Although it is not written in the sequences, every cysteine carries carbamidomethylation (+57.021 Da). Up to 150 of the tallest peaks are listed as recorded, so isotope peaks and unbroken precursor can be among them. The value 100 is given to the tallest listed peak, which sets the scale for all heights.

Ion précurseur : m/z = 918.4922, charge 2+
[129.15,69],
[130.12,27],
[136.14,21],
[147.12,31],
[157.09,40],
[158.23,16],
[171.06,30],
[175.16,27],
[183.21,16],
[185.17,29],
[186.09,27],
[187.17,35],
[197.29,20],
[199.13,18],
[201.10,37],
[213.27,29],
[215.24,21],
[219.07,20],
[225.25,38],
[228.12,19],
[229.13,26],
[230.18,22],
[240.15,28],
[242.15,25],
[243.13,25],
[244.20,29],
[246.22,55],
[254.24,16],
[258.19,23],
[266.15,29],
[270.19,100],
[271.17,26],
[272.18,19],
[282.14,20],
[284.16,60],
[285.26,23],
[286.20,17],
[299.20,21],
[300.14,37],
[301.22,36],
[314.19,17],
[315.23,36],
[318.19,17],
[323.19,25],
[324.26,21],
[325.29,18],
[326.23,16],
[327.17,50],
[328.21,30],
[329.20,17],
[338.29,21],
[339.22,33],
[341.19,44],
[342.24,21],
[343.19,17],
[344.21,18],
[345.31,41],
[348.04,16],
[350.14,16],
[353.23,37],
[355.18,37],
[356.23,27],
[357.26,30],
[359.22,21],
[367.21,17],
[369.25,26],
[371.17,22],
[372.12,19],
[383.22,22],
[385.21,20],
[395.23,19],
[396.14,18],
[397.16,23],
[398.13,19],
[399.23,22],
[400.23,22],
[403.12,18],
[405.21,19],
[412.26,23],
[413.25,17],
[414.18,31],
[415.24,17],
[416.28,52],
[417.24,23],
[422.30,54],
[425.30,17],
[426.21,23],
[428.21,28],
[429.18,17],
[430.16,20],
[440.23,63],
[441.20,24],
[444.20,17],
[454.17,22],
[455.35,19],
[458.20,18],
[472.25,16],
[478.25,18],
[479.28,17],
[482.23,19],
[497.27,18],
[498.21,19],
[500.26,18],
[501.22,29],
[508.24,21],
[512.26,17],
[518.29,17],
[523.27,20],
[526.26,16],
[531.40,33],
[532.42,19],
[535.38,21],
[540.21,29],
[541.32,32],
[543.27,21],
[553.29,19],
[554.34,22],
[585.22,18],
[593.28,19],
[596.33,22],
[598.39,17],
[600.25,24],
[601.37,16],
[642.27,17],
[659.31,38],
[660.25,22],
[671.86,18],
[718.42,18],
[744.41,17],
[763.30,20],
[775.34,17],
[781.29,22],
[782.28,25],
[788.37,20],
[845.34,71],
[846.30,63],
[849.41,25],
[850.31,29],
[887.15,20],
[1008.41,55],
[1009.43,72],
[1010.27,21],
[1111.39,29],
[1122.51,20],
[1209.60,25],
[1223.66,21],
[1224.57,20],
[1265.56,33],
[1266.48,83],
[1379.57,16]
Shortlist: {"GVLSTIGSIYGEQDAVVK": 0.99}
Modified residues: none | Molecular formula: C81H134N20O28 | Precursor error: +1.2 ppm | Backbone bonds with an ion: 14 of 17 | Protein: Uncharacterized protein (SPN3US_0054, G5DEE7) | Location: 221-238 | Species: Salmonella phage
Fragment annotation:
129.15	a2 or y1-18
136.14	immonium Y
147.12	y1
157.09	b2
228.12	y2-18
229.13	y2-17
242.15	a3
246.22	y2
270.19	b3
327.17	y3-18
339.22	b4-18
345.31	y3
357.26	b4
399.23	y4-17
416.28	y4
440.23	b5-18
441.20	b5-18 iso1
458.20	b5
531.40	y5
553.29	b6-18
659.31	y6
788.37	y7
845.34	y8
1008.41	y9
1265.56	y12

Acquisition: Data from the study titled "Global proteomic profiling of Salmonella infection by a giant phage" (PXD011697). Species sampled: Salmonella phage SPN3US. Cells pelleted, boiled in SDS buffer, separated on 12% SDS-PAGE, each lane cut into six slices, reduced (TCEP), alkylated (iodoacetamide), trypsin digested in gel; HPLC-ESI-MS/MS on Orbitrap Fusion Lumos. Digestion was done with trypsin. MS instrument: Orbitrap Fusion Lumos. Fragments were measured at unit resolution, so match them within 0.5 m/z.